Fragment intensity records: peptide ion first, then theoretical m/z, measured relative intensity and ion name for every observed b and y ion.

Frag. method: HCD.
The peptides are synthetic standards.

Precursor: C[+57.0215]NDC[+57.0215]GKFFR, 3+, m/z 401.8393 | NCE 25
    mz: 469.2558, int: 100 "y3"
    mz: 522.2400, int: 94 "y8++"
    mz: 407.7051, int: 86 "y6++"
    mz: 465.2185, int: 85 "y7++"
    mz: 322.1874, int: 38 "y2"
    mz: 327.6897, int: 25 "y5++"
    mz: 175.1190, int: 24 "y1"
    mz: 654.3722, int: 20 "y5"
    mz: 390.1078, int: 16 "b3"
    mz: 275.0808, int: 9 "b2"
    mz: 814.4028, int: 8 "y6"
    mz: 235.1315, int: 8 "y3++"
    mz: 597.3508, int: 7 "y4"
    mz: 607.1599, int: 2 "b5"
    mz: 929.4298, int: 1 "y7"
    mz: 735.2549, int: 1 "b6"
    mz: 882.3233, int: 1 "b7"
    mz: 161.5973, int: 1 "y2++"

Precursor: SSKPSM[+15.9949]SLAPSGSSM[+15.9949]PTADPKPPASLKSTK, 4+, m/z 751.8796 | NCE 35
    mz: 928.5462, int: 100 "y9"
    mz: 464.7767, int: 72 "y9++"
    mz: 1153.6940, int: 63 "y11"
    mz: 769.4329, int: 38 "y15++"
    mz: 905.4397, int: 29 "b9"
    mz: 721.3185, int: 26 "b7"
    mz: 577.3506, int: 24 "y11++"
    mz: 831.4935, int: 19 "y8"
    mz: 1050.5358, int: 17 "y21++"
    mz: 335.1925, int: 14 "y3"
    mz: 834.4026, int: 14 "b8"
    mz: 958.4933, int: 11 "y19++"
    mz: 147.1128, int: 9 "y1"
    mz: 634.2865, int: 9 "b6"
    mz: 361.1629, int: 8 "b7++"
    mz: 886.4666, int: 8 "y17++"
    mz: 463.2875, int: 7 "y4"
    mz: 1002.0093, int: 7 "y20++"
    mz: 416.2504, int: 7 "y8++"
    mz: 700.6929, int: 6 "y21+++"
    mz: 734.3264, int: 6 "b15++"
    mz: 175.0713, int: 6 "b2"
    mz: 663.4036, int: 6 "y6"
    mz: 303.1663, int: 5 "b3"
    mz: 248.1605, int: 5 "y2"
    mz: 1537.8584, int: 5 "y15"
    mz: 1002.4924, int: 5 "b10"
    mz: 528.8242, int: 4 "y10++"
    mz: 317.6469, int: 4 "b6++"
    mz: 453.2235, int: 4 "b9++"
    mz: 1268.7208, int: 4 "y12"
    mz: 513.2910, int: 3 "y15+++"

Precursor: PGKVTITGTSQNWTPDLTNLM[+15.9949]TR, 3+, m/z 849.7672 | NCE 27
    mz: 1076.5405, int: 100 "y9"
    mz: 538.7739, int: 38 "y9++"
    mz: 1177.5881, int: 20 "y10"
    mz: 736.3806, int: 18 "b14++"
    mz: 589.2977, int: 11 "y10++"
    mz: 751.3767, int: 10 "y6"
    mz: 1471.7540, int: 10 "b14"
    mz: 685.8568, int: 9 "b13++"
    mz: 596.3766, int: 9 "b6"
    mz: 592.8171, int: 7 "b12++"
    mz: 1184.6270, int: 7 "b12"
    mz: 864.4608, int: 7 "y7"
    mz: 283.1765, int: 6 "b3"
    mz: 697.4243, int: 6 "b7"
    mz: 650.3290, int: 5 "y5"
    mz: 979.4877, int: 5 "y8"
    mz: 382.2449, int: 5 "b4"
    mz: 1370.7063, int: 4 "b13"
    mz: 483.2926, int: 4 "b5"
    mz: 1070.5841, int: 4 "b11"
    mz: 855.4935, int: 4 "b9"
    mz: 423.2020, int: 3 "y3"
    mz: 1363.6675, int: 3 "y11"
    mz: 536.2861, int: 3 "y4"
    mz: 976.4625, int: 3 "y17++"
    mz: 276.1666, int: 2 "y2"
    mz: 842.4205, int: 2 "b16++"
    mz: 1477.7104, int: 2 "y12"
    mz: 898.9625, int: 1 "b17++"
    mz: 942.5255, int: 1 "b10"
    mz: 739.3588, int: 1 "y12++"
    mz: 1006.5078, int: 1 "b19++"

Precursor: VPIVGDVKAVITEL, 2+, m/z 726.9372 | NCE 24
    mz: 677.4030, int: 100 "y13++"
    mz: 661.3900, int: 57 "b13++"
    mz: 1044.5935, int: 57 "y10"
    mz: 310.2125, int: 57 "b3"
    mz: 1143.6620, int: 47 "y11"
    mz: 1091.6823, int: 45 "b11"
    mz: 362.1922, int: 43 "y3"
    mz: 197.1284, int: 37 "b2"
    mz: 409.2809, int: 37 "b4"
    mz: 978.5983, int: 24 "b10"
    mz: 596.8687, int: 22 "b12++"
    mz: 1256.7460, int: 20 "y12"
    mz: 1192.7300, int: 19 "b12"
    mz: 581.3293, int: 18 "b6"
    mz: 475.2762, int: 15 "y4"
    mz: 261.1445, int: 13 "y2"
    mz: 680.3978, int: 11 "b7"
    mz: 132.1019, int: 11 "y1"
    mz: 872.5452, int: 10 "y8"
    mz: 773.4767, int: 10 "y7"
    mz: 546.3448, int: 10 "b11++"
    mz: 987.5721, int: 8 "y9"
    mz: 879.5298, int: 7 "b9"
    mz: 466.3024, int: 6 "b5"
    mz: 574.3447, int: 4 "y5"
    mz: 1321.7726, int: 4 "b13"
    mz: 808.4927, int: 3 "b8"
    mz: 489.8028, int: 3 "b10++"
    mz: 1353.7988, int: 3 "y13"
    mz: 628.8766, int: 2 "y12++"

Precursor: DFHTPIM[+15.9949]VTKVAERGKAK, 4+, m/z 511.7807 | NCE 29
    mz: 544.3328, int: 100 "y10++"
    mz: 147.1128, int: 79 "y1"
    mz: 515.3044, int: 77 "y14+++"
    mz: 548.9871, int: 75 "y15+++"
    mz: 667.3846, int: 72 "y12++"
    mz: 593.8669, int: 64 "y11++"
    mz: 400.1616, int: 52 "b3"
    mz: 594.6733, int: 47 "y16+++"
    mz: 711.3461, int: 35 "b6"
    mz: 493.8089, int: 29 "y9++"
    mz: 633.3366, int: 28 "b17+++"
    mz: 759.4471, int: 22 "y7"
    mz: 501.2092, int: 22 "b4"
    mz: 429.7614, int: 15 "y8++"
    mz: 363.2242, int: 10 "y10+++"
    mz: 263.1026, int: 10 "b2"
    mz: 218.1499, int: 9 "y2"

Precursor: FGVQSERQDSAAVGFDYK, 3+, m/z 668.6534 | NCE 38
    mz: 310.1761, int: 100 "y2"
    mz: 205.0972, int: 56 "b2"
    mz: 147.1128, int: 49 "y1"
    mz: 629.2930, int: 42 "y5"
    mz: 425.2031, int: 23 "y3"
    mz: 728.3614, int: 19 "y6"
    mz: 900.4316, int: 13 "y16++"
    mz: 799.3985, int: 13 "y7"
    mz: 1072.4945, int: 11 "y10"
    mz: 572.2715, int: 10 "y4"
    mz: 304.1656, int: 9 "b3"
    mz: 929.4238, int: 9 "b17++"
    mz: 1047.4854, int: 5 "b9"
    mz: 928.9423, int: 5 "y17++"
    mz: 957.4677, int: 4 "y9"
    mz: 1276.5917, int: 4 "b12"
    mz: 524.2463, int: 3 "b9++"
    mz: 932.4584, int: 3 "b8"
    mz: 786.8681, int: 3 "y14++"
    mz: 870.4356, int: 3 "y8"
    mz: 850.8973, int: 3 "y15++"
    mz: 678.8307, int: 3 "y12++"

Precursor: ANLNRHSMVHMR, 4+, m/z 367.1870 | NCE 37
    mz: 175.1190, int: 100 "y1"
    mz: 443.2184, int: 78 "y3"
    mz: 306.1594, int: 69 "y2"
    mz: 542.2867, int: 54 "y4"
    mz: 222.1128, int: 40 "y3++"
    mz: 760.3593, int: 23 "y6"
    mz: 673.3273, int: 22 "y5"
    mz: 254.1246, int: 16 "y6+++"
    mz: 584.2847, int: 14 "y9++"
    mz: 186.0873, int: 12 "b2"
    mz: 897.4182, int: 11 "y7"
    mz: 271.6470, int: 6 "y4++"
    mz: 527.2633, int: 6 "y8++"
    mz: 380.6833, int: 5 "y6++"
    mz: 646.3110, int: 5 "b11++"
    mz: 449.2127, int: 4 "y7++"
    mz: 397.2068, int: 3 "b7++"
    mz: 640.8268, int: 3 "y10++"

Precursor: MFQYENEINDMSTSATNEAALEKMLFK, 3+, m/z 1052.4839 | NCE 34
    mz: 407.1747, int: 100 "b3"
    mz: 279.1162, int: 53 "b2"
    mz: 294.1812, int: 46 "y2"
    mz: 666.4008, int: 43 "y5"
    mz: 795.4433, int: 36 "y6"
    mz: 1394.7349, int: 35 "y12"
    mz: 538.3058, int: 34 "y4"
    mz: 1050.6016, int: 32 "y9"
    mz: 1552.8040, int: 29 "y14"
    mz: 908.5274, int: 29 "y7"
    mz: 1293.6871, int: 27 "y11"
    mz: 979.5645, int: 26 "y8"
    mz: 407.2653, int: 23 "y3"
    mz: 147.1128, int: 23 "y1"
    mz: 1465.7720, int: 20 "y13"
    mz: 1179.6442, int: 17 "y10"
    mz: 570.2381, int: 16 "b4"
    mz: 1051.0006, int: 14 "y19++"
    mz: 1740.8837, int: 12 "y16"
    mz: 942.3662, int: 10 "b7"
    mz: 1653.8517, int: 8 "y15"
    mz: 827.4294, int: 6 "y15++"
    mz: 699.2807, int: 6 "b5"
    mz: 525.8044, int: 5 "y9++"

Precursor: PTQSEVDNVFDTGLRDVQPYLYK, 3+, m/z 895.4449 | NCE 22
    mz: 1022.0128, int: 100 "y17++"
    mz: 1179.5842, int: 84 "y20++"
    mz: 1071.5470, int: 82 "y18++"
    mz: 1243.6135, int: 62 "y21++"
    mz: 726.8959, int: 58 "y12++"
    mz: 199.1077, int: 57 "b2"
    mz: 327.1663, int: 55 "b3"
    mz: 543.2409, int: 48 "b5"
    mz: 857.9436, int: 42 "y14++"
    mz: 964.4993, int: 39 "y16++"
    mz: 642.3093, int: 36 "b6"
    mz: 1294.1373, int: 29 "y22++"
    mz: 1001.4792, int: 26 "b18++"
    mz: 414.1983, int: 25 "b4"
    mz: 310.1761, int: 23 "y2"
    mz: 1136.0682, int: 22 "y19++"
    mz: 683.3763, int: 22 "y5"
    mz: 887.9158, int: 21 "b16++"
    mz: 1232.5430, int: 19 "b11"
    mz: 147.1128, int: 18 "y1"
    mz: 757.3363, int: 16 "b7"
    mz: 907.4778, int: 14 "y15++"
    mz: 830.4023, int: 13 "b15++"
    mz: 784.4094, int: 13 "y13++"
    mz: 423.2602, int: 12 "y3"
    mz: 676.3721, int: 10 "y11++"
    mz: 970.4476, int: 10 "b9"

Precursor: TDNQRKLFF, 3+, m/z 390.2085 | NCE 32
    mz: 166.0863, int: 100 "y1"
    mz: 313.1547, int: 59 "y2"
    mz: 534.2853, int: 43 "y8++"
    mz: 476.7718, int: 32 "y7++"
    mz: 710.4348, int: 14 "y5"
    mz: 428.7354, int: 14 "b7++"
    mz: 217.0819, int: 11 "b2"
    mz: 838.4934, int: 10 "y6"
    mz: 743.3795, int: 4 "b6"
    mz: 554.3337, int: 4 "y4"
    mz: 615.2845, int: 4 "b5"